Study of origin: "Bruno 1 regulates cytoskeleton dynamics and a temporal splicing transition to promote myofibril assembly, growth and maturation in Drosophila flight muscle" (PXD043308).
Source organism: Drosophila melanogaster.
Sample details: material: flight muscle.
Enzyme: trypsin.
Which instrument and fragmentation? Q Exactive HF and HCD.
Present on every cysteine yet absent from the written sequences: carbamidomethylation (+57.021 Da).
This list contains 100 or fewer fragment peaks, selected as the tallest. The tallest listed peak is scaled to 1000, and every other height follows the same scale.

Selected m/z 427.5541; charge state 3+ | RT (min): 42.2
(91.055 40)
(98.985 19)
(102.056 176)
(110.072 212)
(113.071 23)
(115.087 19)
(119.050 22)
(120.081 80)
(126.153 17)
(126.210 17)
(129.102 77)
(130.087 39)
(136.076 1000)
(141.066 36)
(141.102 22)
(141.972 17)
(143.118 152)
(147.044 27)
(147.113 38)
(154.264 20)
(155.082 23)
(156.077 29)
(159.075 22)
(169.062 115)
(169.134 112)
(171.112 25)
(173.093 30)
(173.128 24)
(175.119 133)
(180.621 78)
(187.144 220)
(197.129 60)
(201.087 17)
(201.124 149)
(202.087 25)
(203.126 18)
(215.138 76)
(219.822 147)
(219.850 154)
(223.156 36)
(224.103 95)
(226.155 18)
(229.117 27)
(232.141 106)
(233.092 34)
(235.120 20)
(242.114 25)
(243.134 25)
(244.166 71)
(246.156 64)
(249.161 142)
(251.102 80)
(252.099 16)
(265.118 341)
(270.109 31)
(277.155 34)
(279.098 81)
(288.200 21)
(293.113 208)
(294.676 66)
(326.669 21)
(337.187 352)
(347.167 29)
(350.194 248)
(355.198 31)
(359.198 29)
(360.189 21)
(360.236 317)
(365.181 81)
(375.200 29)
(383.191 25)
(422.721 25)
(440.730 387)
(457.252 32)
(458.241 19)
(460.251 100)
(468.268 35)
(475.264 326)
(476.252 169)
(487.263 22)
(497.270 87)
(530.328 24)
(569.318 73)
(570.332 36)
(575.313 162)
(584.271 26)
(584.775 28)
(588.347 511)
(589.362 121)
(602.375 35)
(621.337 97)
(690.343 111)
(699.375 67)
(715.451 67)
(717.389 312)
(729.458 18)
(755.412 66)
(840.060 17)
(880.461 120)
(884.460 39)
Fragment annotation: y1 at 147.113; y3 at 360.236; y3^2+ at 180.621; y4 at 475.264; y5 at 588.347; y5^2+ at 294.676; y6 at 717.389; y6^2+ at 359.198; y7 at 880.461; y7^2+ at 440.730; y8^2+ at 497.270; y1-H2O at 129.102; y1-NH3 at 130.087; y4-H2O at 457.252; y4-NH3 at 458.241; y5-H2O at 570.332; y6-H2O at 699.375; y6-H2O^2+ at 350.194; b2-H2O at 169.062; b3-H2O at 270.109; b4-H2O at 383.191; a1 at 102.056; a2 at 159.075; TL-CO internal at 187.144; TL-H2O internal at 197.129; LD-CO internal at 201.124; TL internal at 215.138; LD internal at 229.117; EL internal at 243.134; LY-CO internal at 249.161; YE-CO internal at 265.118; LY internal at 277.155; YE internal at 293.113; imm. Y at 136.076
Potential peptides:
- EGTLYELDGRK, probability 99%
PTMs: none
Chemical formula: C55H89N15O20
Calculated monoisotopic mass: 1279.6408 Da
Cleavages seen: 7 of 10
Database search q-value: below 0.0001
Measured neutral mass: 1279.640 Da